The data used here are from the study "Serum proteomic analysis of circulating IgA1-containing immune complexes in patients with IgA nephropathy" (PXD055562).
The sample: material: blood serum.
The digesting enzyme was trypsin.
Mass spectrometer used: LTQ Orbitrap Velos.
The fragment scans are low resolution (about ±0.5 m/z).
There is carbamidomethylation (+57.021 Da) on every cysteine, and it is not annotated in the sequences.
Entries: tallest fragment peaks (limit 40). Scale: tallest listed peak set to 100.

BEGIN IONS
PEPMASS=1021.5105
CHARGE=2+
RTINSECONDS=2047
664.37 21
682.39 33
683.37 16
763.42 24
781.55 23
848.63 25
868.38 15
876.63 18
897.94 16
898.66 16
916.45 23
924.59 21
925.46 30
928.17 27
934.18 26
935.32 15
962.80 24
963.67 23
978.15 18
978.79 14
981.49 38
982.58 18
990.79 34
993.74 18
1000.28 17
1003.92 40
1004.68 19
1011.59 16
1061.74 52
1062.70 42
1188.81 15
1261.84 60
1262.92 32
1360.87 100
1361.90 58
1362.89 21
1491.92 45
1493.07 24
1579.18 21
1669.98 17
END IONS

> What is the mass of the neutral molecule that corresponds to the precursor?
With 1.00728 as the proton mass, (m/z − 1.00728) × 2 = 2041.006 Da.

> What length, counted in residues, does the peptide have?
20 residues long.

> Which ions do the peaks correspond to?
y7-18 (664.37); y7 (682.39); y7 iso1 (683.37); y8-18 (763.42); y8 (781.55); b8 (848.63); y9-18 (876.63); y19(2+) (978.15); y10 (981.49); y10 iso1 (982.58); b10 (1061.74); b10 iso1 (1062.70); b12 (1261.84); b12 iso1 (1262.92); b13 (1360.87); b13 iso1 (1361.90); b14 (1491.92); b14 iso1 (1493.07)

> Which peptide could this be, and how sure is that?
1) STGKPTLYNVSLVMSDTAGT | 99%

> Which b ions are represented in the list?
b8, b10, b12, b13 and b14.

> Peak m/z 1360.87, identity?
m/z 1360.87, ion b13, the first 13 residues (STGKPTLYNVSLV), charge 1+.

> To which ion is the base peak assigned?
The signal at m/z 1360.87 is annotated b13: the first 13 residues (STGKPTLYNVSLV), charge 1+.